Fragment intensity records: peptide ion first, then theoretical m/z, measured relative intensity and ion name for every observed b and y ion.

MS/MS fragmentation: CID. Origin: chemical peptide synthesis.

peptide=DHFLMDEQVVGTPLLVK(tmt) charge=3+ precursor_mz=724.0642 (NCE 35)
mass=238.176;height=1(y2++) mass=253.093;height=4(b2) mass=376.276;height=48(y1) mass=400.162;height=45(b3) mass=444.681;height=1(b7++)
mass=450.310;height=5(y6++) mass=475.344;height=100(y2) mass=478.821;height=5(y7++) mass=508.711;height=4(b8++) mass=513.246;height=5(b4)
mass=528.355;height=8(y8++) mass=558.245;height=26(b9++) mass=577.889;height=3(y9++) mass=588.428;height=44(y3) mass=607.779;height=15(b10++)
mass=636.290;height=9(b11++) mass=641.918;height=1(y10++) mass=644.286;height=6(b5) mass=686.814;height=79(b12++) mass=701.512;height=20(y4)
mass=706.440;height=12(y11++) mass=735.340;height=2(b13++) mass=759.313;height=4(b6) mass=791.882;height=29(b14++) mass=798.565;height=88(y5)
mass=848.424;height=99(b15++) mass=886.016;height=1(y14++) mass=897.958;height=59(b16++) mass=899.613;height=8(y6) mass=956.634;height=25(y7)
mass=959.550;height=1(y15++) mass=1016.414;height=10(b8) mass=1055.703;height=3(y8) mass=1115.483;height=19(b9) mass=1214.551;height=19(b10)
mass=1271.573;height=4(b11) mass=1372.620;height=16(b12)

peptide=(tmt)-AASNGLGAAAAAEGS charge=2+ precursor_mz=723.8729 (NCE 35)
mass=292.114;height=15(y3) mass=301.207;height=20(b1) mass=363.151;height=25(y4) mass=372.244;height=15(b2) mass=434.188;height=15(y5)
mass=459.276;height=20(b3) mass=505.225;height=45(y6) mass=573.319;height=35(b4) mass=576.262;height=45(y7) mass=630.341;height=30(b5)
mass=647.299;height=30(y8) mass=704.321;height=40(y9) mass=743.425;height=40(b6) mass=800.446;height=5(b7) mass=817.405;height=10(y10)
mass=871.484;height=55(b8) mass=874.427;height=20(y11) mass=942.521;height=75(b9) mass=988.469;height=35(y12) mass=1013.558;height=100(b10)
mass=1075.501;height=10(y13) mass=1084.595;height=90(b11) mass=1146.539;height=15(y14) mass=1155.632;height=60(b12)

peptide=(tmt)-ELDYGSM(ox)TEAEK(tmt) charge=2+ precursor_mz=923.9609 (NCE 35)
mass=359.213;height=11(b1) mass=376.276;height=18(y1) mass=472.297;height=12(b2) mass=505.318;height=6(y2) mass=549.271;height=3(y8++)
mass=576.355;height=24(y3) mass=587.324;height=100(b3) mass=705.398;height=6(y4) mass=750.387;height=16(b4) mass=806.446;height=9(y5)
mass=807.409;height=9(b5) mass=894.441;height=7(b6) mass=953.481;height=3(y6) mass=1040.513;height=5(y7) mass=1041.476;height=4(b7)
mass=1097.535;height=11(y8) mass=1142.524;height=2(b8) mass=1260.598;height=56(y9) mass=1271.566;height=9(b9) mass=1342.603;height=4(b10)
mass=1375.625;height=10(y10) mass=1471.646;height=10(b11) mass=1488.709;height=6(y11)

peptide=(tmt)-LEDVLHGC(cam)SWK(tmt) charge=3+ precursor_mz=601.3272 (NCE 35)
mass=343.254;height=4(b1) mass=376.276;height=27(y1) mass=405.212;height=1(y4++) mass=433.723;height=2(y5++) mass=468.771;height=40(b6++)
mass=472.297;height=6(b2) mass=497.282;height=36(b7++) mass=502.253;height=66(y6++) mass=558.795;height=12(y7++) mass=562.355;height=29(y2)
mass=577.297;height=30(b8++) mass=587.324;height=52(b3) mass=608.329;height=7(y8++) mass=620.813;height=9(b9++) mass=649.387;height=39(y3)
mass=665.842;height=3(y9++) mass=686.392;height=29(b4) mass=713.853;height=6(b10++) mass=730.364;height=2(y10++) mass=799.476;height=100(b5)
mass=809.418;height=28(y4) mass=866.439;height=84(y5) mass=936.535;height=5(b6) mass=1003.498;height=6(y6)

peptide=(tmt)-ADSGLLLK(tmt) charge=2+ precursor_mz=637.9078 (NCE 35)
mass=301.207;height=14(b1) mass=376.276;height=50(y1) mass=416.234;height=92(b2) mass=489.360;height=41(y2) mass=503.266;height=12(b3)
mass=560.288;height=19(b4) mass=602.444;height=32(y3) mass=673.372;height=33(b5) mass=715.528;height=9(y4) mass=772.549;height=20(y5)
mass=786.456;height=46(b6) mass=859.581;height=100(y6) mass=899.540;height=37(b7) mass=974.608;height=23(y7)

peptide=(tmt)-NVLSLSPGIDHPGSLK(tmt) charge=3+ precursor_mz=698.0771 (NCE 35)
mass=344.213;height=4(b1) mass=365.737;height=11(y5++) mass=376.276;height=13(y1) mass=434.266;height=8(y6++) mass=443.282;height=5(b2)
mass=489.360;height=6(y2) mass=491.780;height=2(y7++) mass=548.322;height=2(y8++) mass=556.366;height=8(b3) mass=576.392;height=10(y3)
mass=625.359;height=24(y10++) mass=633.413;height=20(y4) mass=643.398;height=9(b4) mass=668.875;height=6(y11++) mass=681.883;height=35(b11++)
mass=725.417;height=4(y12++) mass=730.466;height=100(y5) mass=756.482;height=11(b5) mass=758.920;height=5(b13++) mass=768.933;height=5(y13++)
mass=802.436;height=3(b14++) mass=825.475;height=12(y14++) mass=843.514;height=35(b6) mass=858.978;height=2(b15++) mass=867.525;height=4(y6)
mass=875.009;height=2(y15++) mass=982.552;height=4(y7) mass=997.588;height=4(b8) mass=1110.672;height=7(b9) mass=1225.699;height=19(b10)
mass=1249.710;height=2(y10) mass=1362.758;height=4(b11)

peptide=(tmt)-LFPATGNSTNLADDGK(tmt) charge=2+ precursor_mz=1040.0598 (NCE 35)
mass=343.254;height=31(b1) mass=376.276;height=5(y1) mass=433.297;height=100(y2) mass=490.323;height=67(b2) mass=548.324;height=55(y3)
mass=587.375;height=4(b3) mass=658.413;height=11(b4) mass=663.351;height=24(y4) mass=711.357;height=2(y12++) mass=734.388;height=24(y5)
mass=759.460;height=14(b5) mass=795.402;height=16(y14++) mass=816.482;height=6(b6) mass=847.472;height=13(y6) mass=868.936;height=22(y15++)
mass=930.525;height=12(b7) mass=961.515;height=19(y7) mass=1017.557;height=14(b8) mass=1062.563;height=10(y8) mass=1118.604;height=5(b9)
mass=1149.595;height=14(y9) mass=1232.647;height=9(b10) mass=1263.638;height=8(y10) mass=1320.659;height=26(y11) mass=1345.731;height=12(b11)
mass=1416.768;height=14(b12) mass=1421.707;height=16(y12) mass=1492.744;height=10(y13) mass=1531.795;height=42(b13) mass=1589.797;height=94(y14)
mass=1646.822;height=66(b14) mass=1703.844;height=3(b15) mass=1736.865;height=20(y15)

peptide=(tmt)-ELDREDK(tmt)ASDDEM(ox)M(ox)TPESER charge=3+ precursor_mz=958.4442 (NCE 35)
mass=391.194;height=4(y3) mass=494.251;height=8(b6++) mass=587.324;height=12(b3) mass=672.880;height=4(b7++) mass=809.428;height=60(b10++)
mass=866.941;height=52(b11++) mass=931.463;height=100(b12++) mass=943.919;height=16(y14++) mass=987.494;height=16(b6) mass=1078.498;height=4(b14++)
mass=1141.450;height=12(y9) mass=1144.004;height=8(y17++) mass=1242.070;height=8(b17++) mass=1256.477;height=12(y10) mass=1350.107;height=4(b19++)

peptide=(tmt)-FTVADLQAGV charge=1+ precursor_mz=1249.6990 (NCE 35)
mass=377.239;height=3(b1) mass=478.286;height=7(b2) mass=577.355;height=13(b3) mass=648.392;height=15(b4) mass=763.419;height=100(b5)
mass=876.503;height=42(b6) mass=1004.561;height=85(b7) mass=1075.599;height=73(b8) mass=1132.620;height=28(b9)

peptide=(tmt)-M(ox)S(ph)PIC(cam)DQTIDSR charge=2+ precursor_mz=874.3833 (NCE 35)
mass=262.151;height=23(y2) mass=360.188;height=1(y6++) mass=377.206;height=12(b1) mass=417.701;height=2(y7++) mass=490.262;height=3(y4)
mass=544.204;height=14(b2) mass=591.310;height=5(y5) mass=602.785;height=2(y10++) mass=719.368;height=46(y6) mass=754.341;height=8(b4)
mass=834.395;height=69(y7) mass=914.371;height=4(b5) mass=994.426;height=12(y8) mass=1029.398;height=31(b6) mass=1107.510;height=2(y9)
mass=1157.457;height=3(b7) mass=1204.563;height=100(y10) mass=1258.505;height=1(b8) mass=1371.589;height=5(b9) mass=1486.616;height=25(b10)
mass=1573.648;height=2(b11)